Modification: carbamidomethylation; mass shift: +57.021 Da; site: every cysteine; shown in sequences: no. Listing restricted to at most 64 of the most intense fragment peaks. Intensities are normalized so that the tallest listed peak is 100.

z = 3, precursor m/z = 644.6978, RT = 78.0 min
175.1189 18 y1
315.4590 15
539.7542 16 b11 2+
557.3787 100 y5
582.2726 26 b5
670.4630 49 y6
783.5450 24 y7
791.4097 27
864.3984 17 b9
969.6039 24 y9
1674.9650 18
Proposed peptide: AEHIMPGAGVDALLGLIVR
Estimated confidence: strong, 90%
Other candidates: none found
Monoisotopic mass: 1931.0663 Da; Matched intensity: 82%; Cleavages seen: 8 of 18; Source protein: histidinol-phosphate transaminase (BruAb1_0653, Q57EA6); Position in protein: 84-102; Taxon: Brucella abortus; Measured neutral mass: 1931.072 Da; Order taken from the database: A1-M5, P6-G9, G15-V18

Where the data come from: The sample was sourced from Brucella abortus. The sample: strain: 104-M; material: cells. The peptides result from digestion with trypsin. The mass spectrometer was Q Exactive.